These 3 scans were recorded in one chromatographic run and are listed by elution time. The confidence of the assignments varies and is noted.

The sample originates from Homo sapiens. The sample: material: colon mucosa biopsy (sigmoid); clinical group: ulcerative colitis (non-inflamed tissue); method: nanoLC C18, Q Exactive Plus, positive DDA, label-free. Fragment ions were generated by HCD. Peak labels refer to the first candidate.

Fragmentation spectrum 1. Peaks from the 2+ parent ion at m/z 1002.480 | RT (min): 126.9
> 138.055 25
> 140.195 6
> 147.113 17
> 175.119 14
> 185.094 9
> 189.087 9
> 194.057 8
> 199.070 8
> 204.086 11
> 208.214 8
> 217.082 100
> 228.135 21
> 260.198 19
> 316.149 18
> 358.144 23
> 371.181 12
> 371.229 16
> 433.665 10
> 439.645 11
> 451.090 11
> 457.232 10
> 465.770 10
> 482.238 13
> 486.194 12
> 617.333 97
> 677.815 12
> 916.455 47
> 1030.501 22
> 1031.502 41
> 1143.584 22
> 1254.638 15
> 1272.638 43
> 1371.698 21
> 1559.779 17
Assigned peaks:
- 147.113: y1 +K
- 260.198: y2 +I
- 617.333: y5 +PME
- 916.455: y8 +GNQ
- 1030.501: y9 +N
- 1143.584: y10 +L
- 1272.638: y11 +E
- 1371.698: y12 +V
- 217.082: b2 +SE
- 316.149: b3 +V
- 371.229: y3-18
- 199.070: b2-18
- 189.087: a2
- 228.135: int. VQ
- 358.144: int. PME
- 1031.502: y9 isotope
First choice: SEVQGMVELNGNQPMEIK isolated at M+1 - favoured; alternatively SEVQ[Deamidated]GMVELNGNQPMEIK - outside chance
Measured neutral mass: 2002.945 Da (M+1 peak)

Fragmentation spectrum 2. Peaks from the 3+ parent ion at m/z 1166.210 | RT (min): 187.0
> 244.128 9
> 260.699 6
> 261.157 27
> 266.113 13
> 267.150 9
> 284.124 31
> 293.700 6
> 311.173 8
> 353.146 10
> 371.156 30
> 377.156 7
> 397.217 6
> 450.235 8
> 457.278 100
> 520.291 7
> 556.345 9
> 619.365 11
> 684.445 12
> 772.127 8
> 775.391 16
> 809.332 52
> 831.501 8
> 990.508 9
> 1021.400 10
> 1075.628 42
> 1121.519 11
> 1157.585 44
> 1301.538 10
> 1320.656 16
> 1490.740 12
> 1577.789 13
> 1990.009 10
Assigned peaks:
- 261.157: y2 +NK
- 457.278: y4 +PV
- 556.345: y5 +V
- 684.445: y6 +K
- 831.501: y7 +F
- 1075.628: y9 +PF
- 1577.789: y13
- 284.124: b3 +N[Deamidated]PA
- 371.156: b4 +S
- 244.128: y2-17
- 266.113: b3-18
- 353.146: b4-18
- 311.173: int. PVN
- 450.235: int. PASPP
- 520.291: int. PFFK
- 619.365: int. PFFKV
First choice: N[Deamidated]PASPPEEGSPDPDSTGALVEEEDPFFKVPVNK - probable
Elemental formula: C154H230N36O57; Monoisotopic mass: 3495.6206 Da; Matched intensity: 59%; Measured neutral mass: 3495.608 Da; Order not shown by the fragments: N1-A3, P5-V20, E21-D24, P25-F26, P30-V31, N32-K33

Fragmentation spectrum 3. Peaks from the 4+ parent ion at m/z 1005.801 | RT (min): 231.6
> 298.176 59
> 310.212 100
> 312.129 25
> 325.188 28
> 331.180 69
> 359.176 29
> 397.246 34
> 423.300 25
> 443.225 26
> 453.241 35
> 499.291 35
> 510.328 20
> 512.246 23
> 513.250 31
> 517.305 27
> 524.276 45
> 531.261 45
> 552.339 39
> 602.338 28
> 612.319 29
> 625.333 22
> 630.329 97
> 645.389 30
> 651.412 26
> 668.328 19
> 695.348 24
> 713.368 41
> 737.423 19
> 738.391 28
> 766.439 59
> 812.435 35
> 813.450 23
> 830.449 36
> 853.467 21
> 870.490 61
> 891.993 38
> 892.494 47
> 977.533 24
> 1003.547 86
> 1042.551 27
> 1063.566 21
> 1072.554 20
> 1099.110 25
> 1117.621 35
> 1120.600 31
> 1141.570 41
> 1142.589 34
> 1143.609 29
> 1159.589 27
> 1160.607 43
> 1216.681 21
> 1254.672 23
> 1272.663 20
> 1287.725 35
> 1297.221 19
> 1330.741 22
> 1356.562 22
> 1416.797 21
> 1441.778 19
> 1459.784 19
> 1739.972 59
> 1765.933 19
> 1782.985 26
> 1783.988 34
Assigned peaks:
- 517.305: y4
- 645.389: y5 +K
- 1330.741: y11
- 1782.985: y15
- 891.993: y15^2
- 1063.566: y18^2 +EVD
- 359.176: b4
- 531.261: b6 +TA
- 630.329: b7 +V
- 830.449: b9 +TV
- 1072.554: b11 +NQ
- 1159.589: b12 +S
- 1272.663: b13 +L
- 499.291: y4-18
- 1143.609: y9-17
- 1441.778: y12-17
- 1765.933: y15-17
- 513.250: b6-18
- 612.319: b7-18
- 713.368: b8-18
- 812.435: b9-18
- 1141.570: b12-18
- 1254.672: b13-18
- 331.180: a4
- 602.338: a7
- 298.176: int. LSP
- 310.212: int. PLV
- 325.188: int. PNI
- 397.246: int. SPLV
- 423.300: int. PLVL
- 443.225: int. TVNQ
- 552.339: int. PLVLE
- 651.412: int. PLVLEV
- 892.494: y15^2 isotope
- 1783.988: y15 isotope
First choice: MGGITAVTVNQSLLSPLVLEVDPNIQAVRTQ[Deamidated]EKEQIK - uncertain; alternatively MGGITAVTVNQSLLSPLVLEVDPNIQAVR[Deamidated]TQEKEQIK - outside chance; alternatively MGGITAVTVNQSLLSPLVLEVDPN[Deamidated]IQAVRTQEKEQIK - outside chance; alternatively MGGITAVTVNQSLLSPLVLEVDPNIQ[Deamidated]AVRTQEKEQIK - outside chance
Measured neutral mass: 4019.175 Da